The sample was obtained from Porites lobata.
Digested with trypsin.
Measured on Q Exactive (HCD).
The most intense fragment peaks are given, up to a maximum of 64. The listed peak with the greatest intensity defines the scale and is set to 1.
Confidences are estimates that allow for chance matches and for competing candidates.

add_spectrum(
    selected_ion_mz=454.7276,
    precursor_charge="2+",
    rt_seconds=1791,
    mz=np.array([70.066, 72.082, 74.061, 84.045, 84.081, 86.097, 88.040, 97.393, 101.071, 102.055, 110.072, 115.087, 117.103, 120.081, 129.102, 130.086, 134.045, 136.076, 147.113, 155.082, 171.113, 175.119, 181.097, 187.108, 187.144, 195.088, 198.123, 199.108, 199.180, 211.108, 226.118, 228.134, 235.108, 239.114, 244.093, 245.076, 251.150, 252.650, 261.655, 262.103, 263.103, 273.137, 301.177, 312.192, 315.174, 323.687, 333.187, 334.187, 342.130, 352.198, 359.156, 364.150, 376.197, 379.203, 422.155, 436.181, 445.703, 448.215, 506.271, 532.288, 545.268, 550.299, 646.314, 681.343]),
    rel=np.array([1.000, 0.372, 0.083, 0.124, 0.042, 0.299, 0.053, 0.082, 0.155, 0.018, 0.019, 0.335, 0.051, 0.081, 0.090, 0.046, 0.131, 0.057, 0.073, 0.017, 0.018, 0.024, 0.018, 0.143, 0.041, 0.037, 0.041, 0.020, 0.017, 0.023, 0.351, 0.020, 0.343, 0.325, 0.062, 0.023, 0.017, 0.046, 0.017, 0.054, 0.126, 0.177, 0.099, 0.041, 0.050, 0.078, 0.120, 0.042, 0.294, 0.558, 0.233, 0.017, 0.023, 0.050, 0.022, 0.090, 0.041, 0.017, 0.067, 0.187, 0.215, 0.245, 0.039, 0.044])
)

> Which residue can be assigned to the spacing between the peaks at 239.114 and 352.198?
The gap amounts to 113.084; the matching residue is leucine or isoleucine (L/I) at residue mass 113.084.

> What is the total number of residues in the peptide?
Residues: 8.

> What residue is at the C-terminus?
Aspartate, D.

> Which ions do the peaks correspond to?
- imm. P, 70.066
- a1, 74.061
- imm. Q-NH3, 84.045
- imm. L/I, 86.097
- imm. D, 88.040
- imm. Q, 101.071
- imm. H, 110.072
- y1, 134.045
- internal PT-CO, 171.113
- internal PT-H2O, 181.097
- internal PQ-CO, 198.123
- internal PT, 199.108
- internal PQ, 226.118
- b2, 239.114
- y2-H2O, 244.093
- y2-NH3, 245.076
- internal HL, 251.150
- y2, 262.103
- internal LPT, 312.192
- b6-H2O(2+), 315.174
- b3-H2O, 334.187
- y3-NH3, 342.130
- b3, 352.198
- y3, 359.156
- b7-H2O(2+), 379.203
- b5-H2O, 532.288
- b5, 550.299

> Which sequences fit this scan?
THLPTPQD (95%)

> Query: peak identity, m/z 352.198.
The signal at m/z 352.198 is annotated b3: the first 3 residues (THL), charge 1+.

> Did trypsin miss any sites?
There are none.

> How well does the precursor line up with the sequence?
The theoretical value, m/z 454.7272, yields a relative error of +0.8 ppm.